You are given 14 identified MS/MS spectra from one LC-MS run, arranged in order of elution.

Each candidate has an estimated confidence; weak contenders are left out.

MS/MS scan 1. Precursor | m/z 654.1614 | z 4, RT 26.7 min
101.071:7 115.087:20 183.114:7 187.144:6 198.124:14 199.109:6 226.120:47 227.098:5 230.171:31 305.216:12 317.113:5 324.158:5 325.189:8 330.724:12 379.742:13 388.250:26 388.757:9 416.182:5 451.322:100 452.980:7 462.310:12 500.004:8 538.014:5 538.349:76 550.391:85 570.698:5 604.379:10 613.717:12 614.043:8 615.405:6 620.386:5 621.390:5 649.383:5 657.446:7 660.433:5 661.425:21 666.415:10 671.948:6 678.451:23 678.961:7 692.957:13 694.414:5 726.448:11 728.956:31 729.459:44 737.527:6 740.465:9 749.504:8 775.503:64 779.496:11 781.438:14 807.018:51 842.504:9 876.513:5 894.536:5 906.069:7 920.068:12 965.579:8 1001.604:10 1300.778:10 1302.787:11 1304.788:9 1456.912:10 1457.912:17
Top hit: [TMTpro]-K[TMTpro]K[TMTpro]GSALDPEPQVK[TMTpro]
Conf.: confident
Mods: a TMTpro tag on the N-terminus, a TMTpro tag on K1, a TMTpro tag on K2 and a TMTpro tag on K13 | Calculated monoisotopic mass: 2612.6008 Da | Explained intensity: 59% | Species: Mus musculus
Peak identities:
| m/z | ion |
|---|---|
| 451.32 | y1 |
| 550.39 | y2 |
| 678.45 | y3 |
| 775.50 | y4 |
| 1001.60 | y6 |
| 737.53 | b1 |
| 657.45 | b4²⁺ |
| 692.96 | b5²⁺ |
| 462.31 | b5³⁺ |
| 749.50 | b6²⁺ |
| 500.00 | b6³⁺ |
| 807.02 | b7²⁺ |
| 538.35 | b7³⁺ |
| 570.70 | b8³⁺ |
| 920.07 | b9²⁺ |
| 613.72 | b9³⁺ |
| 661.43 | y3-NH3 |
| 379.74 | y4-NH3²⁺ |
| 198.12 | internal PQ-CO |
| 226.12 | internal PQ |
| 324.16 | internal PEP |
| 325.19 | internal PQV |
| 101.07 | immonium Q |
| 305.22 | tag ion |

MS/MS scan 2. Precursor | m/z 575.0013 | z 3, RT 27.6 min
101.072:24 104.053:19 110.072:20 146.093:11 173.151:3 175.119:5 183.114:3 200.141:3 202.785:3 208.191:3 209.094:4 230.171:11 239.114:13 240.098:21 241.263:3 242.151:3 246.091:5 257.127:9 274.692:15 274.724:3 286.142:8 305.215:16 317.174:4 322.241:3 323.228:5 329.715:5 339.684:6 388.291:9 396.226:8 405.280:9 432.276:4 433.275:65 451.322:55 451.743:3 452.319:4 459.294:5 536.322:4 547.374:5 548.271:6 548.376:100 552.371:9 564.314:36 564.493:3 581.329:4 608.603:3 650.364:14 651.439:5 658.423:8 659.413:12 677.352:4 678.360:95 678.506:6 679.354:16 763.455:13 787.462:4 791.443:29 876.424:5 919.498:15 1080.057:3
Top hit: [TMTpro]-QMNLQQQPK[TMTpro]
Conf.: confident
Mods: a TMTpro tag on the N-terminus and a TMTpro tag on K9 | Calculated monoisotopic mass: 1721.9744 Da | Explained intensity: 68%
Peak identities:
| m/z | ion |
|---|---|
| 451.32 | y1 |
| 548.38 | y2 |
| 274.69 | y2²⁺ |
| 433.28 | b1 |
| 564.31 | b2 |
| 678.36 | b3 |
| 791.44 | b4 |
| 919.50 | b5 |
| 658.42 | y3-H2O |
| 659.41 | y3-NH3 |
| 787.46 | y4-NH3 |
| 405.28 | a1 |
| 536.32 | a2 |
| 650.36 | a3 |
| 242.15 | internal LQ |
| 246.09 | internal MN |
| 257.13 | internal QQ |
| 101.07 | immonium Q |
| 104.05 | immonium M |
| 305.22 | tag ion |

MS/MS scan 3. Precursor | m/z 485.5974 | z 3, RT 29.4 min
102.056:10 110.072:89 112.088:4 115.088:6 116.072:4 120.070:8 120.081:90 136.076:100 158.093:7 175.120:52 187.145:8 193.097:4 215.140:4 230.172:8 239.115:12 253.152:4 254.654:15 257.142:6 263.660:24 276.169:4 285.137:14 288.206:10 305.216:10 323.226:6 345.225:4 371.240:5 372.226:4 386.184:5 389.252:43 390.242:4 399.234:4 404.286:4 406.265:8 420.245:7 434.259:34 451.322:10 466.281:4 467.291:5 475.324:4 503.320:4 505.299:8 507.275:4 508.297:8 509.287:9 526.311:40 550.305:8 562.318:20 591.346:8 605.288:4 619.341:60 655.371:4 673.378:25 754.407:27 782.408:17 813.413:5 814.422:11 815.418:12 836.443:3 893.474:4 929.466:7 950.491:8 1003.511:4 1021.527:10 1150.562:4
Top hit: [TMTpro]-EAGGYFHTLR
Conf.: confident
Mods: a TMTpro tag on the N-terminus | Calculated monoisotopic mass: 1453.7639 Da | Explained intensity: 85% | Species: Mus musculus
Peak identities:
| m/z | ion |
|---|---|
| 175.12 | y1 |
| 288.21 | y2 |
| 389.25 | y3 |
| 526.31 | y4 |
| 263.66 | y4²⁺ |
| 673.38 | y5 |
| 836.44 | y6 |
| 893.47 | y7 |
| 950.49 | y8 |
| 1021.53 | y9 |
| 434.26 | b1 |
| 505.30 | b2 |
| 562.32 | b3 |
| 619.34 | b4 |
| 782.41 | b5 |
| 929.47 | b6 |
| 158.09 | y1-NH3 |
| 371.24 | y3-H2O |
| 372.23 | y3-NH3 |
| 508.30 | y4-H2O |
| 509.29 | y4-NH3 |
| 254.65 | y4-H2O²⁺ |
| 655.37 | y5-H2O |
| 1003.51 | y9-H2O |
| 406.27 | a1 |
| 591.35 | a4 |
| 754.41 | a5 |
| 187.15 | internal TL-CO |
| 215.14 | internal TL |
| 239.12 | internal HT |
| 257.14 | internal FH-CO |
| 285.14 | internal FH |
| 386.18 | internal FHT |
| 102.06 | immonium E |
| 110.07 | immonium H |
| 112.09 | immonium R-NH3 |
| 120.08 | immonium F |
| 136.08 | immonium Y |
| 305.22 | tag ion |

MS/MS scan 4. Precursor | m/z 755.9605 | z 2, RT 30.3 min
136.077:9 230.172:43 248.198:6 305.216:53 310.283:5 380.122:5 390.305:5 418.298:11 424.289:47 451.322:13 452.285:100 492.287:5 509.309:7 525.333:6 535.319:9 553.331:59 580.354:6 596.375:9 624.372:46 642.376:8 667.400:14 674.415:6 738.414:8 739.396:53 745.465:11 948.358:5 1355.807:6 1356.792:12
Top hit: [TMTpro]-LQQAVSEK[TMTpro]
Conf.: probable
Mods: a TMTpro tag on the N-terminus and a TMTpro tag on K8 | Calculated monoisotopic mass: 1509.9012 Da | Explained intensity: 21% | Species: Mus musculus
Peak identities:
| m/z | ion |
|---|---|
| 451.32 | y1 |
| 580.35 | y2 |
| 667.40 | y3 |
| 418.30 | b1 |
| 674.42 | b3 |
| 745.47 | b4 |
| 390.31 | a1 |
| 305.22 | tag ion |

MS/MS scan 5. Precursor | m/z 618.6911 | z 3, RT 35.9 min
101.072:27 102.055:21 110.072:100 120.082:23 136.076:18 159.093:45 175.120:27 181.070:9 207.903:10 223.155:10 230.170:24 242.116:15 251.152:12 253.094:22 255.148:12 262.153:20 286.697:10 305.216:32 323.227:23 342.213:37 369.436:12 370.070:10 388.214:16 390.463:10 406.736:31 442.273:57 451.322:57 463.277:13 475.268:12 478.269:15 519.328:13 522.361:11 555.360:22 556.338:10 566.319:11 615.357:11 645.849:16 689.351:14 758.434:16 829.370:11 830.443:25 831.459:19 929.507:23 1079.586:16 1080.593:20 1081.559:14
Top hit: [TMTpro]-HLQELVSQETLPR
Conf.: probable
Mods: a TMTpro tag on the N-terminus | Calculated monoisotopic mass: 1853.0332 Da | Explained intensity: 46% | Species: Mus musculus
Peak identities:
| m/z | ion |
|---|---|
| 175.12 | y1 |
| 830.44 | y7 |
| 929.51 | y8 |
| 442.27 | b1 |
| 555.36 | b2 |
| 342.21 | b3²⁺ |
| 406.74 | b4²⁺ |
| 463.28 | b5²⁺ |
| 255.15 | y2-NH3 |
| 831.46 | b12-H2O²⁺ |
| 101.07 | immonium Q |
| 102.06 | immonium E |
| 110.07 | immonium H |
| 305.22 | tag ion |

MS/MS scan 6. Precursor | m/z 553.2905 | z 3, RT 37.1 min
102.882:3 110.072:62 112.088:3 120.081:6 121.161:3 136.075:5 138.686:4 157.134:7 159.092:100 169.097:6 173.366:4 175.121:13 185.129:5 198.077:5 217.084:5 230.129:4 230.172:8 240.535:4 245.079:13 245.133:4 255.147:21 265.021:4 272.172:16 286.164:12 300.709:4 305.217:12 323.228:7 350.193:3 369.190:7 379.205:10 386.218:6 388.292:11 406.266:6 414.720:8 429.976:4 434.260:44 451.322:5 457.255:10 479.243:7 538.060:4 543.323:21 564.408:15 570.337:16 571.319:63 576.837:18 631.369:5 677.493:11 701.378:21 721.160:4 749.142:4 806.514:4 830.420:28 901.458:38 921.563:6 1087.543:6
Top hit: [TMTpro]-EHWAEMLANPR
Conf.: confident
Mods: a TMTpro tag on the N-terminus | Calculated monoisotopic mass: 1656.8367 Da | Explained intensity: 75% | Species: Mus musculus
Peak identities:
| m/z | ion |
|---|---|
| 175.12 | y1 |
| 272.17 | y2 |
| 386.22 | y3 |
| 457.26 | y4 |
| 570.34 | y5 |
| 701.38 | y6 |
| 830.42 | y7 |
| 901.46 | y8 |
| 1087.54 | y9 |
| 434.26 | b1 |
| 571.32 | b2 |
| 286.16 | b2²⁺ |
| 379.21 | b3²⁺ |
| 414.72 | b4²⁺ |
| 479.24 | b5²⁺ |
| 255.15 | y2-NH3 |
| 369.19 | y3-NH3 |
| 406.27 | a1 |
| 543.32 | a2 |
| 157.13 | internal LA-CO |
| 185.13 | internal LA |
| 245.13 | internal ML |
| 110.07 | immonium H |
| 112.09 | immonium R-NH3 |
| 159.09 | immonium W |
| 305.22 | tag ion |

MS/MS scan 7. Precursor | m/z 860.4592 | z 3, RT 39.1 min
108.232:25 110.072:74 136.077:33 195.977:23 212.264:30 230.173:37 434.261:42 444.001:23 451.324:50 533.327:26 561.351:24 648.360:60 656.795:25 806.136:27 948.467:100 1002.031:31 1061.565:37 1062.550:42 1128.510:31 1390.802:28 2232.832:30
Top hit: [TMTpro]-EVDAGGDLISVSHLNDSDK[TMTpro]
Conf.: probable
Mods: a TMTpro tag on the N-terminus and a TMTpro tag on K19 | Calculated monoisotopic mass: 2578.3372 Da | Explained intensity: 49% | Species: Mus musculus
Peak identities:
| m/z | ion |
|---|---|
| 451.32 | y1 |
| 434.26 | b1 |
| 533.33 | b2 |
| 648.36 | b3 |
| 948.47 | b7 |
| 1061.57 | b8 |
| 110.07 | immonium H |

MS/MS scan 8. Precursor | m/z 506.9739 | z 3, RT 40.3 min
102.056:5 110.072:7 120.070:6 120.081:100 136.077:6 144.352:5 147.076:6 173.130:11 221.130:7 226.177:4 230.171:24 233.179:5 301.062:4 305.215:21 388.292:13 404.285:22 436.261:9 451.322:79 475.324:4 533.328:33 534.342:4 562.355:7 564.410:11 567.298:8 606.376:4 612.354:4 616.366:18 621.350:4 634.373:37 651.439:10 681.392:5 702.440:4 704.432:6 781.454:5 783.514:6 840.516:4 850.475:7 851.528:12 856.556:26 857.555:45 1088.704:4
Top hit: [TMTpro]-VETFSSLK[TMTpro]
Conf.: confident
Mods: a TMTpro tag on the N-terminus and a TMTpro tag on K8 | Calculated monoisotopic mass: 1517.8950 Da | Explained intensity: 59% | Species: Mus musculus
Peak identities:
| m/z | ion |
|---|---|
| 451.32 | y1 |
| 564.41 | y2 |
| 651.44 | y3 |
| 404.29 | b1 |
| 533.33 | b2 |
| 634.37 | b3 |
| 781.45 | b4 |
| 616.37 | b3-H2O |
| 850.48 | b5-H2O |
| 606.38 | a3 |
| 102.06 | immonium E |
| 120.08 | immonium F |
| 305.22 | tag ion |

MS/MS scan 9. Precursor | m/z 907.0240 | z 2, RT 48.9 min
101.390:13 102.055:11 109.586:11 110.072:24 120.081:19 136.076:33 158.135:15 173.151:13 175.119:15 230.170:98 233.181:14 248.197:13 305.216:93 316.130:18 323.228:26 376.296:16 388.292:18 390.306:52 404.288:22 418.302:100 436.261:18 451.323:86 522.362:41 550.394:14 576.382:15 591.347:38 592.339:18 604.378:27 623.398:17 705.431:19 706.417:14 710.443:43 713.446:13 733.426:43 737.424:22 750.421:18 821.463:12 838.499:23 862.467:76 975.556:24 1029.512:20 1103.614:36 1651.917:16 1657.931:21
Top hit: [TMTpro]-LWEELQSTAK[TMTpro]
Conf.: confident
Mods: a TMTpro tag on the N-terminus and a TMTpro tag on K10 | Calculated monoisotopic mass: 1812.0278 Da | Explained intensity: 55% | Species: Mus musculus
Peak identities:
| m/z | ion |
|---|---|
| 451.32 | y1 |
| 522.36 | y2 |
| 710.44 | y4 |
| 838.50 | y5 |
| 418.30 | b1 |
| 604.38 | b2 |
| 733.43 | b3 |
| 862.47 | b4 |
| 975.56 | b5 |
| 1103.61 | b6 |
| 390.31 | a1 |
| 576.38 | a2 |
| 705.43 | a3 |
| 316.13 | internal WE |
| 102.06 | immonium E |
| 305.22 | tag ion |

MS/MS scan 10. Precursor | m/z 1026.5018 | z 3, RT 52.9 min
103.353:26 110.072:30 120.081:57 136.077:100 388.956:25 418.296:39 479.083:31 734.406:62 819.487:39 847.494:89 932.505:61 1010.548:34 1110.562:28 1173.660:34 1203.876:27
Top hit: [TMTpro]-LNDSLYNEDC[Carbamidomethyl]TFQQLGTYIHSVR
Conf.: probable
Mods: a TMTpro tag on the N-terminus and carbamidomethylation on C10 | Calculated monoisotopic mass: 3076.4885 Da | Explained intensity: 74% | Species: Mus musculus
Peak identities:
| m/z | ion |
|---|---|
| 932.51 | y8 |
| 1173.66 | y10 |
| 418.30 | b1 |
| 734.41 | b4 |
| 847.49 | b5 |
| 1010.55 | b6 |
| 110.07 | immonium H |
| 120.08 | immonium F |
| 136.08 | immonium Y |

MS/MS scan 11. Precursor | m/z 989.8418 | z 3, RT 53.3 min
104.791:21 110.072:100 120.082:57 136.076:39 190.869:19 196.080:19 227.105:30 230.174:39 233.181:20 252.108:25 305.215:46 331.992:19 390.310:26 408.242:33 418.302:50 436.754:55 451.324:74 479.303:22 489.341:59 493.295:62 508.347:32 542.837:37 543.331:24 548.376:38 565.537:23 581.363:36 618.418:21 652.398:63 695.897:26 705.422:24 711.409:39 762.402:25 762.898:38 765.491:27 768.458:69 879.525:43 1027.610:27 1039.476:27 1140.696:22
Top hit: [TMTpro]-IAYINFLNHC[Carbamidomethyl]YVDTEVEMK[TMTpro]
Conf.: probable
Mods: a TMTpro tag on the N-terminus, carbamidomethylation on C10 and a TMTpro tag on K19 | Calculated monoisotopic mass: 2966.5167 Da | Explained intensity: 45% | Species: Mus musculus
Peak identities:
| m/z | ion |
|---|---|
| 451.32 | y1 |
| 711.41 | y3 |
| 418.30 | b1 |
| 489.34 | b2 |
| 652.40 | b3 |
| 765.49 | b4 |
| 879.53 | b5 |
| 695.90 | b9²⁺ |
| 390.31 | a1 |
| 110.07 | immonium H |
| 120.08 | immonium F |
| 136.08 | immonium Y |
| 305.22 | tag ion |

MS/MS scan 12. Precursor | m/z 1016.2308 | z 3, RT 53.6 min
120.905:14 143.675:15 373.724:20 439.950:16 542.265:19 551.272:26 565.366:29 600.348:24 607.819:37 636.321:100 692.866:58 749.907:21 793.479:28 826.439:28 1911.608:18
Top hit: [TMTpro]-GTHMGPSEIGLLATVGVTEVEVNK[TMTpro]
Conf.: probable
Mods: a TMTpro tag on the N-terminus and a TMTpro tag on K24 | Calculated monoisotopic mass: 3045.6666 Da | Explained intensity: 77% | Species: Mus musculus
Peak identities:
| m/z | ion |
|---|---|
| 565.37 | y2 |
| 793.48 | y4 |
| 600.35 | b3 |
| 551.27 | b8²⁺ |
| 607.82 | b9²⁺ |
| 636.32 | b10²⁺ |
| 692.87 | b11²⁺ |
| 542.27 | b8-H2O²⁺ |
| 826.44 | b14-H2O²⁺ |

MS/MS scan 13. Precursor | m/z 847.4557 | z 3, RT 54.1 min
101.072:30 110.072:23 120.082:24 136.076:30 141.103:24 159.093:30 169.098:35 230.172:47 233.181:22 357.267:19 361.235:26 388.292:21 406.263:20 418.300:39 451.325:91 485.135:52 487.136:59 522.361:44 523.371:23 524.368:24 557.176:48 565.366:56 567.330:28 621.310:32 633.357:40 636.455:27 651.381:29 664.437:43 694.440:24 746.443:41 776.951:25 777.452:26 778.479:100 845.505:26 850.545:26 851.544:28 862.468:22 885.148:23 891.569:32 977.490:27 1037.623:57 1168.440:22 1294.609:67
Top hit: [TMTpro]-LFVGGLGQGISETDLQNQFGR
Conf.: probable
Mods: a TMTpro tag on the N-terminus | Calculated monoisotopic mass: 2539.3355 Da | Explained intensity: 31% | Species: Mus musculus
Peak identities:
| m/z | ion |
|---|---|
| 621.31 | y5 |
| 862.47 | y7 |
| 977.49 | y8 |
| 1294.61 | y11 |
| 418.30 | b1 |
| 565.37 | b2 |
| 664.44 | b3 |
| 778.48 | b5 |
| 891.57 | b6 |
| 101.07 | immonium Q |
| 120.08 | immonium F |

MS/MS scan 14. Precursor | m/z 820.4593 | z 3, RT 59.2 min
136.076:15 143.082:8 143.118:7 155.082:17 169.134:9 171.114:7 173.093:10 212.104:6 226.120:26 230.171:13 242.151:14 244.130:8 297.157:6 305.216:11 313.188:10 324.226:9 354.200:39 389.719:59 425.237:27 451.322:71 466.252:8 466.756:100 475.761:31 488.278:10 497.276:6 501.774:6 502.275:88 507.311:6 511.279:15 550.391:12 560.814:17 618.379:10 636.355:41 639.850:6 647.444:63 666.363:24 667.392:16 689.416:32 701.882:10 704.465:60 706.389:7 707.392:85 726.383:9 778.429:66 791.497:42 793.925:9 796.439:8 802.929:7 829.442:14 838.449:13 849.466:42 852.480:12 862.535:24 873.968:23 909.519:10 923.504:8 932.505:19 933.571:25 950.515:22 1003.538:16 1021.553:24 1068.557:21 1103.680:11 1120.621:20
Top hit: [TMTpro]-LEAAYTDLQQILESEK[TMTpro]
Conf.: confident
Mods: a TMTpro tag on the N-terminus and a TMTpro tag on K16 | Calculated monoisotopic mass: 2458.3452 Da | Explained intensity: 23% | Species: Mus musculus
Peak identities:
| m/z | ion |
|---|---|
| 451.32 | y1 |
| 667.39 | y3 |
| 796.44 | y4 |
| 909.52 | y5 |
| 618.38 | b3 |
| 689.42 | b4 |
| 852.48 | b5 |
| 1068.56 | b7 |
| 778.43 | y4-H2O |
| 389.72 | y4-H2O²⁺ |
| 136.08 | immonium Y |
| 305.22 | tag ion |

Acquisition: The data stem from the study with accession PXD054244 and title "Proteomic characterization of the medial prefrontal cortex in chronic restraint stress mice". The material is from Mus musculus. Experimental condition: material: medial prefrontal cortex. The peptides come from proteins digested with trypsin. The instrument used was Orbitrap Fusion Lumos.